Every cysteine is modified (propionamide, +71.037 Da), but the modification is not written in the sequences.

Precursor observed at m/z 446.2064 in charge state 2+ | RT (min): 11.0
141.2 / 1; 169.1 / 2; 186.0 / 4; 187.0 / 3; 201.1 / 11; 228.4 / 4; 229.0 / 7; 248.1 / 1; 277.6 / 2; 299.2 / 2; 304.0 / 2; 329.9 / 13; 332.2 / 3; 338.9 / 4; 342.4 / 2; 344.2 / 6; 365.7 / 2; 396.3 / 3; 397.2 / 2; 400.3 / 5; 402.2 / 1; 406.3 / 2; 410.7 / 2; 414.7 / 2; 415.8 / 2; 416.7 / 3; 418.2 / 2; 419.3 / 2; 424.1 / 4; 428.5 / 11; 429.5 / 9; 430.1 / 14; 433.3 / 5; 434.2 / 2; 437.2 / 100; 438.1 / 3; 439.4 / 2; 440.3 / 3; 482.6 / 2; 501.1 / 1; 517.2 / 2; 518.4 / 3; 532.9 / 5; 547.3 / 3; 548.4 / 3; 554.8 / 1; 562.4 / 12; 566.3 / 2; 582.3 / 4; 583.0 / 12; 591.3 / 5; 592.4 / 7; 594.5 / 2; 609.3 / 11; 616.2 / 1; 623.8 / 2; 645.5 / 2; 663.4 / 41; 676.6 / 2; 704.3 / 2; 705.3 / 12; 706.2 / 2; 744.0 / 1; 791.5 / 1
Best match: DLTEEER (confidence 80%)
Fragment annotation:
precursor-18(2+): 437.2
y5: 663.4
y4: 562.4
a2: 201.1
y3: 433.3
y5-18: 645.5
y3+i: 434.2

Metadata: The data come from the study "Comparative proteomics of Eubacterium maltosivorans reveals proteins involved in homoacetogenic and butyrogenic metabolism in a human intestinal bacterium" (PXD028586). The sample derives from Eubacterium maltosivorans. The sample: material: cells; time: late exponential phase. Proteins were cut into peptides with trypsin. Mass spectrometer: LTQ Orbitrap. Fragmentation method: CID. Fragment m/z values are accurate only to about 0.5.